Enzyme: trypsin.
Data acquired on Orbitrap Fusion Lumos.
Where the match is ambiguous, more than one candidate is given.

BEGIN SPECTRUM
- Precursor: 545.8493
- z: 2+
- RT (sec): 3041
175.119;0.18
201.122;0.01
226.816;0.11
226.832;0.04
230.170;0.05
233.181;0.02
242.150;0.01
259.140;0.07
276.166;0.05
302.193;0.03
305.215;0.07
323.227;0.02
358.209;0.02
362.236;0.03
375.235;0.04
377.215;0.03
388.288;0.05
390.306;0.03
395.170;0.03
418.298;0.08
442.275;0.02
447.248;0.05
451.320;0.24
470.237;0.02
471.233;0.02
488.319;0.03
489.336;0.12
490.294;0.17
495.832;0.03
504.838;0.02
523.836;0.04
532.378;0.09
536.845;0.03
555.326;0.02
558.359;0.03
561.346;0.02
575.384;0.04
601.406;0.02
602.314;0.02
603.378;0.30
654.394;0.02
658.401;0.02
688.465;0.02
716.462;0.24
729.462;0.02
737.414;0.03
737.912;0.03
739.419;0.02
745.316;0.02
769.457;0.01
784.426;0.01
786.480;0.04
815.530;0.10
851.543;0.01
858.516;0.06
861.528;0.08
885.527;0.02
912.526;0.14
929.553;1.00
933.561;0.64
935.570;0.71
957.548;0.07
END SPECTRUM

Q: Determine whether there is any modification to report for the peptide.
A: Yes, this peptide has a TMTpro tag on the N-terminus.

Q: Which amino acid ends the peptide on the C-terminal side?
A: Arginine (R).

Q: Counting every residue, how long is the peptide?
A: 7 residues.

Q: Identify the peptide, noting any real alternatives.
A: (tmtpro)-GQLLVTR (prob. 99%)

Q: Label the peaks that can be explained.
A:
y1 175.119
y2 276.166
y3 375.235
y4 488.319
y5 601.406
y6 729.462
b1 362.236
b2 490.294
b3 603.378
b4 716.462
b5 815.530
y2-NH3 259.140
y3-NH3 358.209
a3 575.384
a4 688.465
prec-H2O^2 536.845
whole tag 305.215

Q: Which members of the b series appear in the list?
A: b1, b2, b3, b4 and b5.